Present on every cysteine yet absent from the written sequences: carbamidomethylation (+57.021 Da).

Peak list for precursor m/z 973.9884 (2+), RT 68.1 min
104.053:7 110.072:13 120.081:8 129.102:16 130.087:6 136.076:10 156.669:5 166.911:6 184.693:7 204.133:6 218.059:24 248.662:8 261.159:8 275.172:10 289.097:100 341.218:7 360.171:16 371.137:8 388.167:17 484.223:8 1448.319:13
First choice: CGAVLMVDMAHFAGLVAGK
Posterior probability: 90%
Alternative assignments: n/a
Modified residues: only the fixed ones
Formula: C85H139N23O23S3
Calculated monoisotopic mass: 1945.9576 Da
Error: +2.4 ppm
Explained intensity: 76%
Interpreted peaks:
104.053 imm M
110.072 imm H
120.081 imm F
129.102 y1-H2O
130.087 y1-NH3
204.133 y2
218.059 b2
275.172 y3
289.097 b3
341.218 internal GAVL
360.171 a4
388.167 b4

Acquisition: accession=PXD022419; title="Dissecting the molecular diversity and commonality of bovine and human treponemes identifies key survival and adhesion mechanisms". Experimental condition: organism: Treponema pedis; material: cell pellet. Digested with trypsin. Which instrument? Q Exactive.